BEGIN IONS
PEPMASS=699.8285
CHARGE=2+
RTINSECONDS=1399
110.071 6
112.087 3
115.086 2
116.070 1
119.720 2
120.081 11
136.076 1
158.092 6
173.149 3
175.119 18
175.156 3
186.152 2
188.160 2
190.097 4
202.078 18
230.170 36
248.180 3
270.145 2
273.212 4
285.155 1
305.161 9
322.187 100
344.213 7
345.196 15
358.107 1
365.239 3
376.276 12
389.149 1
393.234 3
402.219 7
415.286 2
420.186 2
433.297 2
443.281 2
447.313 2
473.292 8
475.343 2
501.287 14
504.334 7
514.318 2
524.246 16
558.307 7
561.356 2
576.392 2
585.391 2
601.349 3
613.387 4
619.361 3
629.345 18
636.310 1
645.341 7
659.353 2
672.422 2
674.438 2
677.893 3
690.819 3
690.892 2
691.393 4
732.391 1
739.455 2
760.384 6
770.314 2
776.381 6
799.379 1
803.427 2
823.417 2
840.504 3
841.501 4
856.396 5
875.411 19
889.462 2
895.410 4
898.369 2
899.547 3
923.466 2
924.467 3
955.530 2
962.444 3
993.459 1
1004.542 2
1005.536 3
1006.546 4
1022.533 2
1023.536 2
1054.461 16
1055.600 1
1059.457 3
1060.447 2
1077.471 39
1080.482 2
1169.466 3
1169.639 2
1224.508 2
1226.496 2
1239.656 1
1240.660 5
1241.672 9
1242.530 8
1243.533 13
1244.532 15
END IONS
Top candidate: (+229.16)-N(+0.98)GVQMDSDFR
Reliability: 99%
PTMs: a TMT 6/10/11-plex tag on the N-terminus and deamidation on N1
Calculated mass: 1397.6448 Da
Intensity explained: 58%
Measured neutral mass: 1397.642 Da
Residues the ladder does not order: none
Matched peaks:
112.087: R-NH3 immonium
120.081: F immonium
158.092: y1-NH3
175.119: y1
230.170: whole tag
285.155: internal GVQ
305.161: y2-NH3
322.187: y2
345.196: b1
402.219: b2
420.186: y3-NH3
473.292: a3
501.287: b3
524.246: y4
601.349: a4
629.345: b4
690.819: parent-H2O^2
732.391: a5
760.384: b5
770.314: y6
875.411: b6
898.369: y7
962.444: b7
1054.461: y9
1059.457: b8-H2O
1060.447: b8-NH3
1077.471: b8

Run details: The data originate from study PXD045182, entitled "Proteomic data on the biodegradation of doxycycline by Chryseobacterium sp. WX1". The material is from Chryseobacterium sp. P567. Recorded for this sample: strain: WX1; material: cells; time: 24 h; medium: doxycycline degradation medium. Protease for the digest: trypsin. Mass spectrometer: Orbitrap Exploris 480. Fragmentation method: HCD.